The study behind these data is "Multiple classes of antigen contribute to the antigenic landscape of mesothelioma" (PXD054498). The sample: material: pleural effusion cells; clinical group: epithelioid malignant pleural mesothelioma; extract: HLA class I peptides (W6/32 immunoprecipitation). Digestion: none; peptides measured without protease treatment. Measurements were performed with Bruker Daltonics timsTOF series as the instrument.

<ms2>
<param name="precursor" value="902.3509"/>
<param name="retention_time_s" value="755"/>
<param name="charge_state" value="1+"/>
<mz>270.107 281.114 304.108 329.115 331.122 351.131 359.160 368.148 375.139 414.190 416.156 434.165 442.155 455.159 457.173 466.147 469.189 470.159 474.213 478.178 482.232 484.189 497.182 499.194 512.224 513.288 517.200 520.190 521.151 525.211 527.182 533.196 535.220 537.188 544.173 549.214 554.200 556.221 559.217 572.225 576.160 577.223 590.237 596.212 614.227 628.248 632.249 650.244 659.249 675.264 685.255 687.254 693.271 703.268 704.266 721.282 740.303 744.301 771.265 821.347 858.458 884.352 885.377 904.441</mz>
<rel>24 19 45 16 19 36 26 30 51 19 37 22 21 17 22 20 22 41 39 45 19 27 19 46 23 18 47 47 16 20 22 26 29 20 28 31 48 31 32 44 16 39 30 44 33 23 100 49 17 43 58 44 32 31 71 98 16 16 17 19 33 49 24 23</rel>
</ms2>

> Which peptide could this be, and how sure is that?
GSAMSTDAY
Confidence: 99%
Competing matches: none

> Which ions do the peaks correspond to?
y3 (368.148); y4 (469.189); y5 (556.221); y6 (687.254); b5 (434.165); b6 (535.220); b7 (650.244); b8 (721.282); y7-H2O (740.303); b4-H2O (329.115); b5-H2O (416.156); b6-H2O (517.200); b7-H2O (632.249); b8-H2O (703.268); prec-H2O (884.352); internal STD (304.108)

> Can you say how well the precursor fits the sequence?
The m/z calculates to 902.3560, so the error is -5.7 ppm.

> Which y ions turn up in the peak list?
y3, y4, y5 and y6.

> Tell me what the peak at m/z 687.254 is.
m/z 687.254 represents y6, namely the last 6 residues (MSTDAY), charge 1+.

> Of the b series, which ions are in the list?
b5, b6, b7 and b8.